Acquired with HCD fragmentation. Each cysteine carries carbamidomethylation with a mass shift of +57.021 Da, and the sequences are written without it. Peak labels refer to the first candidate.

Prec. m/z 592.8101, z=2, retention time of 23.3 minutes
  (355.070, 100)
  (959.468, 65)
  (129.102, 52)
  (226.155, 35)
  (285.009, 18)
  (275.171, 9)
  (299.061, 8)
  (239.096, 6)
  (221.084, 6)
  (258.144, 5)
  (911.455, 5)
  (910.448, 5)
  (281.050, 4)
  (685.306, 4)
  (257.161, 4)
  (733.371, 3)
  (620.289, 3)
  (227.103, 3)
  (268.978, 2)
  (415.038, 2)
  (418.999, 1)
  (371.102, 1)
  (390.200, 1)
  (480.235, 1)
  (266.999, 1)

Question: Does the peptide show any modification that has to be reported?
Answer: No.

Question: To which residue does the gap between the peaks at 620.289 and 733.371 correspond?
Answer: The separation is 113.082, consistent with leucine or isoleucine (L/I) at residue mass 113.084.

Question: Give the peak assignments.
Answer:
  959.468 y8
  129.102 y1-H2O
  226.155 b2
  275.171 y2
  258.144 y2-NH3
  911.455 b8 13C
  910.448 b8
  685.306 internal PELTED
  257.161 y2-H2O
  733.371 y6
  620.289 y5
  390.200 y3
  480.235 y8++

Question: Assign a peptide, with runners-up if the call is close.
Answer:
  PKPELTEDQK 0.99

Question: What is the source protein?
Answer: Centrin-1 (CETN1, Q12798), residues 21 to 30.

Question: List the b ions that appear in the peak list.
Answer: b2 and b8.

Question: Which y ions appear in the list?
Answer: y2, y3, y5, y6 and y8.

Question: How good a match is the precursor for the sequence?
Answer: By calculation the m/z is 592.8115, which means an error of -2.4 ppm.